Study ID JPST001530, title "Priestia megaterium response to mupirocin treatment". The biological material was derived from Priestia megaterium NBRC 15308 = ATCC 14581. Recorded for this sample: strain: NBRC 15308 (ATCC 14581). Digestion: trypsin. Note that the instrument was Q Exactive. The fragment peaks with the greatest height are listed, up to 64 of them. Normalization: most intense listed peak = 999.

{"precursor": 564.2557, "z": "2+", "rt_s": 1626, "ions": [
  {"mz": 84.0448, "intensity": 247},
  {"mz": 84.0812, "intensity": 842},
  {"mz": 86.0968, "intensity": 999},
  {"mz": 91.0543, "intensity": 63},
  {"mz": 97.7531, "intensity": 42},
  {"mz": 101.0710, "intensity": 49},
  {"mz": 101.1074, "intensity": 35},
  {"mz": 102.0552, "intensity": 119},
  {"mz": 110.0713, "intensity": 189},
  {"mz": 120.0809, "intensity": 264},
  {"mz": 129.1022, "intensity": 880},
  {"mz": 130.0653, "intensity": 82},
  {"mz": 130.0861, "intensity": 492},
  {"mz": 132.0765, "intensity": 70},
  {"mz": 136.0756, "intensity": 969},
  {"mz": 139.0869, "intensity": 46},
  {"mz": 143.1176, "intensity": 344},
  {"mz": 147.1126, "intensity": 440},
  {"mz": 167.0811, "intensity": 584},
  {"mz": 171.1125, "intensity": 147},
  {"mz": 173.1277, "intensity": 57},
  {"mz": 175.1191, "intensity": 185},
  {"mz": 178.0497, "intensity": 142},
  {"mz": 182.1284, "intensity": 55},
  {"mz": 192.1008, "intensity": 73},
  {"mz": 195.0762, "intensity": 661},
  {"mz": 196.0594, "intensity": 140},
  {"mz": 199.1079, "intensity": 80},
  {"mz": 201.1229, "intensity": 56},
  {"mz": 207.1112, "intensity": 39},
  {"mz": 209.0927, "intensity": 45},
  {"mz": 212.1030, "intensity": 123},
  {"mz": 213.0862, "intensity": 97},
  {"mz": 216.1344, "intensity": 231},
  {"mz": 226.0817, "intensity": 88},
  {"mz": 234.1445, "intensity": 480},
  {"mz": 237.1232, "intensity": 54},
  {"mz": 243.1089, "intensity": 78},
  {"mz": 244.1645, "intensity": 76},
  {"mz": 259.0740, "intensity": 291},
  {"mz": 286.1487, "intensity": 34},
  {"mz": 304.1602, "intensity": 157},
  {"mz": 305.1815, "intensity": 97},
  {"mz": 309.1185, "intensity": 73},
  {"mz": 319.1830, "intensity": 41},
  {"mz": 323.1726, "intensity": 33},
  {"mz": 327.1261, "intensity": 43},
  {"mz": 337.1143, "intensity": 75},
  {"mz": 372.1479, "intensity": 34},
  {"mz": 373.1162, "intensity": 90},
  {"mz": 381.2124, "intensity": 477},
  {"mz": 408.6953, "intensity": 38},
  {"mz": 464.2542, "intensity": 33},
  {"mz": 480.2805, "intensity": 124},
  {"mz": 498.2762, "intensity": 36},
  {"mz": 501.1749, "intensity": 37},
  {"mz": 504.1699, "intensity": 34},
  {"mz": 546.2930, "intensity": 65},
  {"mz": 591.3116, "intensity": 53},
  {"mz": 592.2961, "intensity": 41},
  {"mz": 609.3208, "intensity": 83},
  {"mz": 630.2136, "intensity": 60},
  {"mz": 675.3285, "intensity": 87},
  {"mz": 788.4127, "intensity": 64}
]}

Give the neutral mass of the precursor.
Using (m/z − 1.00728) × 2, the mass is 1126.497 Da.

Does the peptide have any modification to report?
Yes, the peptide bears oxidation on M2.

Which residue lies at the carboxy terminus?
Lysine, K.

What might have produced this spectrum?
EM[+15.9949]NQEVFSK
Est. probability: 99%

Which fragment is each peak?
129.1022 (y(1)-H2O) | 84.0812 (imm K-NH3) | 130.0861 (y(1)-NH3) | 234.1445 (y(2)) | 381.2124 (y(3)) | 147.1126 (y(1)) | 259.0740 (b(2)-H2O) | 120.0809 (imm F) | 84.0448 (imm E-H2O) | 216.1344 (y(2)-H2O) | 480.2805 (y(4)) | 102.0552 (a(1)) | 213.0862 (b(2)-CH4SO) | 373.1162 (b(3)-H2O) | 609.3208 (y(5)) | 630.2136 (b(5)-H2O) | 591.3116 (y(5)-H2O) | 101.0710 (imm Q) | 592.2961 (y(5)-NH3) | 501.1749 (b(4)-H2O) | 101.1074 (imm K) | 372.1479 (NQE internal)

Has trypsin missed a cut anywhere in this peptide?
Missed cleavages: none.

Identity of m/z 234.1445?
m/z 234.1445 = y(2); the last 2 residues (SK), charge 1+.

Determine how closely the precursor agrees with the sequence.
From the calculated m/z, 564.2555, an error of +0.3 ppm follows.